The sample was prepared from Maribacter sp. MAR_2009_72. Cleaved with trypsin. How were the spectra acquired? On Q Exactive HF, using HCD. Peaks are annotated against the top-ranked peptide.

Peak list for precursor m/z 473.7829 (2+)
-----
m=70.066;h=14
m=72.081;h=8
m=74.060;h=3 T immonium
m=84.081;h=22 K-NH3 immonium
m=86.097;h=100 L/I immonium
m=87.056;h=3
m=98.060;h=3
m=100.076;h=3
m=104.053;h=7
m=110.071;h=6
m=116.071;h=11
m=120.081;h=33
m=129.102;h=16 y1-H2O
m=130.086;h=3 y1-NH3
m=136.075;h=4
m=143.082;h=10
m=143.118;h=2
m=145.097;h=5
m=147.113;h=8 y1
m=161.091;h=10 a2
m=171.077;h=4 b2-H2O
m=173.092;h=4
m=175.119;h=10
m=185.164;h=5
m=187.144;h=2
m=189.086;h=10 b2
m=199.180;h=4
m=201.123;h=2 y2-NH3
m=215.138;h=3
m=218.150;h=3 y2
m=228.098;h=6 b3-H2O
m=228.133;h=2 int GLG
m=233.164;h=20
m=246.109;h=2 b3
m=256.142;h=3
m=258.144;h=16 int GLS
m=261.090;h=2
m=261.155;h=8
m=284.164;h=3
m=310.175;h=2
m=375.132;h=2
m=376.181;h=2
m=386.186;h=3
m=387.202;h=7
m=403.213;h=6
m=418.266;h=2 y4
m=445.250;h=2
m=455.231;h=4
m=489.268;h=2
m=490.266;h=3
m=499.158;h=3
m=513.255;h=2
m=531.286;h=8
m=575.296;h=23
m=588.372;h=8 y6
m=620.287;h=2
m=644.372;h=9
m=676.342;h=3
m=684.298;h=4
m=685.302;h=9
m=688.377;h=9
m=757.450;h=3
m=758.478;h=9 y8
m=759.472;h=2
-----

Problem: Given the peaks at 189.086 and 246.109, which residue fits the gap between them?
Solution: Gap: 57.023 | Match: glycine (G) | Residue mass: 57.021

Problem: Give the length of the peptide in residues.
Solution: Residue count: 10.

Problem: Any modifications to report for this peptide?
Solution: No, none to report.

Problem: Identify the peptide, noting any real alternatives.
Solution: STGLGLSIAK
Match probability: 98%
Other possibilities: -

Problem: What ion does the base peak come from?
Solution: m/z 86.097: L/I immonium, the immonium ion of leucine or isoleucine.